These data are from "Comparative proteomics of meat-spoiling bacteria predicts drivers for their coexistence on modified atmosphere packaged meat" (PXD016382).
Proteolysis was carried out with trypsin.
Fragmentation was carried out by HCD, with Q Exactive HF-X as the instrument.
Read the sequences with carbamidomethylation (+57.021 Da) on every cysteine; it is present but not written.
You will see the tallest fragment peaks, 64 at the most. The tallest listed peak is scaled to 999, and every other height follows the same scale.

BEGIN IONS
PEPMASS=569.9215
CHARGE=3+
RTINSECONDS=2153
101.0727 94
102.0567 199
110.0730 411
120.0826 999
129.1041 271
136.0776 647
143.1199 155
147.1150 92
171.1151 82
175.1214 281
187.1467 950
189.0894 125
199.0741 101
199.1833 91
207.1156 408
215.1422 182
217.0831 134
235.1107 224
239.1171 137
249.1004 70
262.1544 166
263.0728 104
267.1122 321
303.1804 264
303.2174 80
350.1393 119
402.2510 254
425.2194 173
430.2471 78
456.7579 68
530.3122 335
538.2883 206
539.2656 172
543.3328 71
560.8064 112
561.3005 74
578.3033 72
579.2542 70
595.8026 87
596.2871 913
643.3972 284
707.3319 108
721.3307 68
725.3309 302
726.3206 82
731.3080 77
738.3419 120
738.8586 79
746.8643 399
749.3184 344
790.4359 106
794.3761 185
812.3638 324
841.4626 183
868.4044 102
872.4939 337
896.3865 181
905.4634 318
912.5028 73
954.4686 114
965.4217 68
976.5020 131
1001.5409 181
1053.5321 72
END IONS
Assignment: KFDDEGGFSEGNYSR
How sure: very strong, 99%
Runners-up: none in contention
Mods: none
Formula: C73H102N20O28
Calculated monoisotopic mass: 1706.7172 Da
Bond coverage: 8 of 14
Matched peaks:
ion	m/z
imm(E)	102.06
imm(F)	120.08
imm(Y)	136.08
y1	175.12
y2	262.15
y3	425.22
y4	539.27
y5-17	579.25
y5	596.29
y6	725.33
b7-18	731.31
b7	749.32
y7	812.36
b8	896.39
b9-18	965.42
Probably mixed in: YADM[Oxidation]LQVGAR (2+, m/z 570.28): b2 235.11, y3 303.18, b3 350.14, y4 402.25, y5 530.31, y6 643.40, y7 790.44, y8 905.46, y9 976.50